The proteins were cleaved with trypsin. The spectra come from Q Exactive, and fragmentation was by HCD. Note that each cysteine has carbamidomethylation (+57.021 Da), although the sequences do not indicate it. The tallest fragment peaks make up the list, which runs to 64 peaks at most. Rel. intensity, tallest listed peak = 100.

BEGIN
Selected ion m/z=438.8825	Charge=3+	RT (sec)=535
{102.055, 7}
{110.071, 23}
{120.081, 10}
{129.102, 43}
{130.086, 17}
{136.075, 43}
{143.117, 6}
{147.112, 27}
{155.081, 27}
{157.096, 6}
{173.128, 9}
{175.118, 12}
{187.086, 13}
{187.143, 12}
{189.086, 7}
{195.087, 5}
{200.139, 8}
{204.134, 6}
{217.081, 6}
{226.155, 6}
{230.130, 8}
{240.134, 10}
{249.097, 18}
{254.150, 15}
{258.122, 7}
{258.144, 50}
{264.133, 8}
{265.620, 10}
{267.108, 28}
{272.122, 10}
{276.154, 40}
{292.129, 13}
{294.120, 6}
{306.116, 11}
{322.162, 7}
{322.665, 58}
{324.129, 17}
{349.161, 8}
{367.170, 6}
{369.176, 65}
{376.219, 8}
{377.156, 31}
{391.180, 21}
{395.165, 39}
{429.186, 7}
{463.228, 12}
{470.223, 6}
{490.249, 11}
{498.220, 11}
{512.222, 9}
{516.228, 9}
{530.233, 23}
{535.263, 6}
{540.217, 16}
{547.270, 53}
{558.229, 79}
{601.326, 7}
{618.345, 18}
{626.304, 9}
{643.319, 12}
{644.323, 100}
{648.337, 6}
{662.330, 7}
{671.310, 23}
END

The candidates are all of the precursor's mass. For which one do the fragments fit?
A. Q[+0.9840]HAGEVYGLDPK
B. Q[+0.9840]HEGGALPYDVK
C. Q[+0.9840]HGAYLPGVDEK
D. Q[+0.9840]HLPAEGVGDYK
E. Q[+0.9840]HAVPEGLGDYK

Best fit: C
Matches (b and y ions) = 3 for A, 2 for B, 12 for C, 2 for D and 2 for E.

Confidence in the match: 99%
Peak assignments: 644.323 = y6 | 558.229 = b5 | 369.176 = int. PGVD | 322.665 = y6^2 | 547.270 = y5 | 258.144 = y2-H2O | 129.102 = y1-H2O | 136.075 = imm(Y) | 276.154 = y2 | 395.165 = b4 | 377.156 = b4-H2O | 267.108 = b2 | 155.081 = int. PG | 147.112 = y1 | 530.233 = a5 | 671.310 = b6 | 110.071 = imm(H) | 391.180 = y3 | 249.097 = b2-H2O | 324.129 = b3 | 130.086 = y1-NH3 | 540.217 = b5-H2O | 254.150 = int. PGV | 187.086 = y3-H2O^2 | 292.129 = int. GAY | 643.319 = a6 | 306.116 = b3-H2O | 498.220 = int. PGVDE | 490.249 = y4 | 272.122 = int. GVD | 429.186 = int. HGAY | 102.055 = a1 | 367.170 = a4 | 157.096 = int. GV | 195.087 = int. HG